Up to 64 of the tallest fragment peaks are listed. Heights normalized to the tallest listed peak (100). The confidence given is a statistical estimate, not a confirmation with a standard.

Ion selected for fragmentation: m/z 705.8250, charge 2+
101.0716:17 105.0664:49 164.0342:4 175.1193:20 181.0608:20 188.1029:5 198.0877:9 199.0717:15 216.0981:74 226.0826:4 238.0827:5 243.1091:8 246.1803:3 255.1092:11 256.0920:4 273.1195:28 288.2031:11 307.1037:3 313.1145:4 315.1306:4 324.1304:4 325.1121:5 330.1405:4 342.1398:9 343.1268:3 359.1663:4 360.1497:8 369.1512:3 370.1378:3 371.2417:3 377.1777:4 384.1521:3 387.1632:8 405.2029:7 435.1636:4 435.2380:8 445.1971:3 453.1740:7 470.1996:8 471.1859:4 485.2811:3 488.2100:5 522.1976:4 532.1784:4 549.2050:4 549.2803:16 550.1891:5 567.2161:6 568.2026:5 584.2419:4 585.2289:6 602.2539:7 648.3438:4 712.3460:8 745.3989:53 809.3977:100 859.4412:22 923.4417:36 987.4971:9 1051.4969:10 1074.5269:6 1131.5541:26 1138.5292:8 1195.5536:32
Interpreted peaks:
101.0716: imm. Q
175.1193: y1
188.1029: a2
198.0877: b2-H2O
199.0717: b2-NH3
216.0981: b2
243.1091: int(QN)
255.1092: b3-H2O
256.0920: b3-NH3
273.1195: b3
288.2031: y2
330.1405: int(SQN)
342.1398: b4-H2O
343.1268: b4-NH3
360.1497: b4
371.2417: y3-CH4SO
387.1632: int(GSQN)
405.2029: y6 2+
435.2380: y3
470.1996: b5-H2O
471.1859: b5-NH3
485.2811: y4-CH4SO
488.2100: b5
549.2803: y4
584.2419: b6-H2O
585.2289: b6-NH3
602.2539: b6
648.3438: y5-CH4SO
712.3460: y5
745.3989: y6-CH4SO
809.3977: y6
859.4412: y7-CH4SO
923.4417: y7
987.4971: y8-CH4SO
1051.4969: y8
1074.5269: y9-CH4SO
1131.5541: y10-CH4SO
1138.5292: y9
1195.5536: y10
Proposed peptide: SQGSQNPYNM(ox)IR (confidence 99%)
PTMs: oxidation on M10; Formula: C57H91N19O21S; Calculated monoisotopic mass: 1409.6358 Da; Matched intensity: 79%; Bonds covered: 10 of 11; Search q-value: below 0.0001; From protein: Small ribosomal subunit protein uS5 (rpsE, A1B044); Residues: 137-148; Residues the ladder does not order: S1-Q2

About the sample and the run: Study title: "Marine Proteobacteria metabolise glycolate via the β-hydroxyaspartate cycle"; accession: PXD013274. Species: Paracoccus denitrificans PD1222. Conditions of this sample: strain: PD1222; material: cells; time: mid-exponential phase; extract: SDS lysate, tryptic peptides (SP3). Proteins were proteolysed with trypsin. Instrument: Q Exactive.